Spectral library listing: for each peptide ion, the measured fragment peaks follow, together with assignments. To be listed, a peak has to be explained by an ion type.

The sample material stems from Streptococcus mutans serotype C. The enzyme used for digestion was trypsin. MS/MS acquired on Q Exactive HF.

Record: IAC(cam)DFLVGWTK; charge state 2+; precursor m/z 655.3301
120.081 100 imm. F
129.102 64 y1-H2O
130.086 15 y1-NH3
133.043 34 imm. C(cam)
147.113 27 y1
157.134 50 a2
159.091 10 imm. W
185.129 14 b2
248.161 25 y2
423.136 30 int C(cam)DF
491.264 59 y4
590.331 30 y5
703.413 33 y6
850.478 25 y7
965.503 27 y8
1125.537 31 y9
1196.572 10 y10
Assignment confidence: very likely

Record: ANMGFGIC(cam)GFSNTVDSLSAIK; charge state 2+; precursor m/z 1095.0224
186.088 95 b2
260.198 22 y2
262.119 21 int GFG
331.234 21 y3
357.122 16 b4-NH3
418.264 96 y4
561.214 69 b6-NH3
618.382 79 y6
674.300 40 b7-NH3
733.408 62 y7
832.474 17 y8
1134.601 82 y11
1135.605 94 y11 iso1
1338.679 72 y13
1339.682 97 y13 iso1
1340.693 100 y13 iso2
1498.706 68 y14
1668.833 16 y16
Assignment confidence: near certain